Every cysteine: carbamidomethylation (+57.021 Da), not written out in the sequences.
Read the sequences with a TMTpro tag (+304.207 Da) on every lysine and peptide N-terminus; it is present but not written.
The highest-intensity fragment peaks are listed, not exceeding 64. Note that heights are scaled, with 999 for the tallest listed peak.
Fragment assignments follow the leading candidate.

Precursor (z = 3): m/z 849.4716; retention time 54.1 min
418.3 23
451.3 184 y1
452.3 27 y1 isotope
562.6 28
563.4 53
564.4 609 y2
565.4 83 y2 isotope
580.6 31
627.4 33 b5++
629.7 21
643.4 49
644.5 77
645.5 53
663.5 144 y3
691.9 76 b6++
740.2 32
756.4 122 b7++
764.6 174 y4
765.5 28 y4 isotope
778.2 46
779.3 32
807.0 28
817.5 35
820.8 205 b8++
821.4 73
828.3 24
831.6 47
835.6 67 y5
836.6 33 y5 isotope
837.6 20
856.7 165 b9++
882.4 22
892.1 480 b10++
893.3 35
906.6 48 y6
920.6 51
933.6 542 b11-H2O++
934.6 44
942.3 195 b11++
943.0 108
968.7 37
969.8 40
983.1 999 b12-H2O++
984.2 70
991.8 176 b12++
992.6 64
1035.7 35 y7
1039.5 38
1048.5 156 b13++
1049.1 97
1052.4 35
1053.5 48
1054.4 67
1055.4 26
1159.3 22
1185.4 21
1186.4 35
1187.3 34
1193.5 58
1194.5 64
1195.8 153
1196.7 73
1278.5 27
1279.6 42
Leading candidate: KEEEEEEEAATVIK
Assignment confidence: 0.99
Competing matches: none
PTMs: only the fixed ones; Molecular formula: C92[13C]21H187N19[15N]6O39; Precursor mass error: -0.6 ppm; Matched intensity: 70%; Protein match: Tubby-related protein 1 (TULP1, O00294); Residues: 247-260; Protein's organism: Homo sapiens; Neutral mass: 2545.393 Da

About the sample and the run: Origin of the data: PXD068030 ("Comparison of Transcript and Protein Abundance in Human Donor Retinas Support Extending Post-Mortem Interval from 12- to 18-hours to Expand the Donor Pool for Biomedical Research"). Derived from Homo sapiens. Sample details: material: retina (macular punch inferior to fovea); mixed in multiplex: post-mortem interval 12 h and 18 h, 7 donors; fraction: high pH fraction 21% acetonitrile. The enzyme used for digestion was trypsin. Acquisition details: instrument Orbitrap Eclipse, fragmentation CID. MS2 resolution: low (0.5 m/z tolerance).